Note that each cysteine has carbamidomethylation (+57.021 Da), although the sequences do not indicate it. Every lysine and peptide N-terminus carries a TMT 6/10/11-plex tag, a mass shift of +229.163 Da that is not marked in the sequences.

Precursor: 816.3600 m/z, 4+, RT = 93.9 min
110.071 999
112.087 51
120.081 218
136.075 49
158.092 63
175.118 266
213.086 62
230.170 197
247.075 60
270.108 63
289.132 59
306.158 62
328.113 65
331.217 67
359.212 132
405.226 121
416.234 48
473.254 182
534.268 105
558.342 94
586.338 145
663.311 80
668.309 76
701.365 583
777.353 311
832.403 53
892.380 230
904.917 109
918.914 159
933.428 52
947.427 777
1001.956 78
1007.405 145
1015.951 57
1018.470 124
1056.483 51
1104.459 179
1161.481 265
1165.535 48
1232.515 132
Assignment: EGGIDMDAFQEREEGHAGPDDNEEVMR
Confidence: high, 99%
Modified residues: only the fixed ones; Monoisotopic mass: 3261.4142 Da; Explained intensity: 94%; Bonds covered: 21 of 26; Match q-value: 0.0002; From protein: General transcription factor IIE subunit 1 (GTF2E1, P29083); Location: 297-323; Order not fixed by the main ion series: Q10-E14, G15-H16
What each peak is: y1 (175.118), y2 (306.158), y3 (405.226), y4 (534.268), y5 (663.311), y6 (777.353), y7 (892.380), y8 (1007.405), y9 (1104.459), y10 (1161.481), y11 (1232.515), b1 (359.212), b2 (416.234), b3 (473.254), b4 (586.338), b5 (701.365), b6 (832.403), b7 (947.427), b8 (1018.470), b9 (1165.535), b14^2 (918.914), b16^2 (1015.951), y1-17 (158.092), y2-17 (289.132), a1 (331.217), a4 (558.342), int. PD (213.086), int. DM (247.075), int. GPD (270.108), int. PDD (328.113), imm(H) (110.071), imm(R-17) (112.087), imm(F) (120.081), whole tag (230.170)

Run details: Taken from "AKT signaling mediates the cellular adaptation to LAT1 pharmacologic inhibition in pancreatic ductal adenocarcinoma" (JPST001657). The sample is from Homo sapiens. Recorded for this sample: strain: MIA PaCa-2; material: cells. Digestion of the proteins employed trypsin. Acquired on Q Exactive.